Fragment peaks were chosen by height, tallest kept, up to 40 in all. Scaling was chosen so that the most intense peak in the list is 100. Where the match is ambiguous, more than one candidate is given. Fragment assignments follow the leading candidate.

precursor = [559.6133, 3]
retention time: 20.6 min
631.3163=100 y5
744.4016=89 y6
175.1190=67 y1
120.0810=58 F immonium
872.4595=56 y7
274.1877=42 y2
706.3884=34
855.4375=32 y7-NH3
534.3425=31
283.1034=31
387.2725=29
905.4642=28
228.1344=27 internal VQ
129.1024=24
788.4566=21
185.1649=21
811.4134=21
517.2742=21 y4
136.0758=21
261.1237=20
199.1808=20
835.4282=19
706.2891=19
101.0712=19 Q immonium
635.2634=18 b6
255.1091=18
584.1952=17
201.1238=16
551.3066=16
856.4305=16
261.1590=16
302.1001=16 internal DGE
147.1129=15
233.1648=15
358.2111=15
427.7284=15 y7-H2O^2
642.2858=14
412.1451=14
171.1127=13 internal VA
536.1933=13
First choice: FSDGEVAVQINENVR
Chance of being right: 99%
PTMs: none; Mass error: +0.9 ppm; Matched intensity: 52%; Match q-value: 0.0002; Protein: Ribose-phosphate pyrophosphokinase (prs, Q9KQ22); Measured neutral mass: 1675.818 Da; Residues whose order the peaks leave open: F1-V6, A7-V8, E12-N13

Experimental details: The sample was taken from Vibrio cholerae O1 biovar El Tor str. N16961. The sample: strain: N16961; material: membrane fraction; fraction: gel band 10. Enzymatic digestion was performed using trypsin. Tandem mass spectra were obtained on Orbitrap Fusion Lumos.